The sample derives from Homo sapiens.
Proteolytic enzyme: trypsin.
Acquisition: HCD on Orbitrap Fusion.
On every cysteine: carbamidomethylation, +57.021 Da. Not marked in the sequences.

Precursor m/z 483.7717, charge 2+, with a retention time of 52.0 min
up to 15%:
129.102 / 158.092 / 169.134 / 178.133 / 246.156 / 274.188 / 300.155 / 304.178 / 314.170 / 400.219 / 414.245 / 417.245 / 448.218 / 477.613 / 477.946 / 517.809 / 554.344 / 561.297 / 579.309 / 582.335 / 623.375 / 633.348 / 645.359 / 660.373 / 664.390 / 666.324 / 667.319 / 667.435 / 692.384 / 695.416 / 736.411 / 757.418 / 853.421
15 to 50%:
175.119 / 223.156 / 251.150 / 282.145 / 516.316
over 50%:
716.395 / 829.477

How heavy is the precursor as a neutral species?
The expression (m/z − 1.00728) × 2 evaluates to 965.529 Da.

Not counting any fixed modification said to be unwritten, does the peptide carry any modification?
Nope.

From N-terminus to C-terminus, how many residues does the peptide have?
A total of 8 residues.

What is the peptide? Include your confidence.
HLAEVLER
Certainty: high, 99%

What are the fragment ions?
* 175.119 = y1+
* 417.245 = y3+
* 516.316 = y4+
* 645.359 = y5+
* 716.395 = y6+
* 829.477 = y7+
* 251.150 = b2+
* 158.092 = y1-NH3+
* 400.219 = y3-NH3+
* 304.178 = b3-H2O+
* 223.156 = a2+
* 282.145 = internal AEV-H2O
* 300.155 = internal AEV
* 314.170 = internal LAE

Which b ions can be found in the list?
b2.

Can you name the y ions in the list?
y1, y3, y4, y5, y6 and y7.

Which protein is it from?
E3 ubiquitin-protein ligase BRE1A (RNF20, Q5VTR2), residues 291 to 298.